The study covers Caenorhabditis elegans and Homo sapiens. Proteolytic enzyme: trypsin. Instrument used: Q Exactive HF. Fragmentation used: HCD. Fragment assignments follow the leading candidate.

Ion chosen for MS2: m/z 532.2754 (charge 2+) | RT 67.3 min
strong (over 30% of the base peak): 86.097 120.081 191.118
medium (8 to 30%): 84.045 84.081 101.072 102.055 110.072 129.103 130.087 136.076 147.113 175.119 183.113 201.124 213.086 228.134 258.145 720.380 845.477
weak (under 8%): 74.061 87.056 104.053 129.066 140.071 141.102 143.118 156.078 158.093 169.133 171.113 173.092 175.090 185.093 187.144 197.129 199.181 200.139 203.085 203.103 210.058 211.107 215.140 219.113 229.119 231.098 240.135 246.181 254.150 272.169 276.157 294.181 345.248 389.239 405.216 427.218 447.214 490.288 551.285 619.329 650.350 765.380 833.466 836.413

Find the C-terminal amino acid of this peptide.
Lysine [K].

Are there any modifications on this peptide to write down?
Modifications to report: none.

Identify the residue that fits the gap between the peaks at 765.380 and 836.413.
Measured gap 71.033 versus residue mass 71.037: a match to alanine (A).

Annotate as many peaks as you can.
147.113 [y1 +K]; 294.181 [y2 +F]; 551.285 [y4 +QE]; 650.350 [y5 +V]; 765.380 [y6 +D]; 836.413 [y7 +A]; 228.134 [b2 +LN]; 129.103 [y1-H2O]; 130.087 [y1-NH3]; 405.216 [y3-H2O]; 211.107 [b2-NH3]; 200.139 [a2]; 84.045 [imm. E-H2O]; 84.081 [imm. K-NH3]; 86.097 [imm. L/I]; 87.056 [imm. N]; 101.072 [imm. Q]; 102.055 [imm. E]; 120.081 [imm. F]

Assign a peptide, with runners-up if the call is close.
LNADVQEFK 99%

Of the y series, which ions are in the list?
y1, y2, y4, y5, y6 and y7.